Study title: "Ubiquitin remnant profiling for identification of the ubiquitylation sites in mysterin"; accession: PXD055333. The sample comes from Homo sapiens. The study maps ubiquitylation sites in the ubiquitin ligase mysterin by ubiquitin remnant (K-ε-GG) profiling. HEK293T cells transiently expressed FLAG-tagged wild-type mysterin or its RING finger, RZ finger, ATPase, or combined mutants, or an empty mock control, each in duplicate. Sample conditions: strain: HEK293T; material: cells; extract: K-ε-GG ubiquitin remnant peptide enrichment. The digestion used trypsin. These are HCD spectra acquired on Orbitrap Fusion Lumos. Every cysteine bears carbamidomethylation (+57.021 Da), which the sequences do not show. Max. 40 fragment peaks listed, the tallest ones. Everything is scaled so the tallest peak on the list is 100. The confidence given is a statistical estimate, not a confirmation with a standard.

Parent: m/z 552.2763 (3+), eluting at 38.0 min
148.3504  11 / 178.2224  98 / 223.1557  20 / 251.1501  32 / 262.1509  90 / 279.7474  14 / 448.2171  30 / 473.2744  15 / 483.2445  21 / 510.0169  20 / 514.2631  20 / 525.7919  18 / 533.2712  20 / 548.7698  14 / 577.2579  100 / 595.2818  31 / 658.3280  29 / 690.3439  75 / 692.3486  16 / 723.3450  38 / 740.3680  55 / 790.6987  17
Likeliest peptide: HLETGGQK[GG]IEADSR
Confidence: 99%
Modified residues: a diglycine remnant of ubiquitin on K8
Molecular formula: C67H111N23O26
Monoisotopic mass: 1653.8071 Da
Explained intensity: 56%
Bonds covered: 7 of 13
Source protein: Golgi-specific brefeldin A-resistance guanine nucleotide exchange factor 1 (GBF1, Q92538)
Location: 1523-1536
Order not fixed by the main ion series: H1-L2, E3-G6, A11-D12, S13-R14
Peak annotations: 223.16 -> a2, 251.15 -> b2, 262.15 -> y2, 448.22 -> y4, 483.24 -> b8(2+), 577.26 -> y5, 595.28 -> b6, 690.34 -> y6, 723.35 -> b7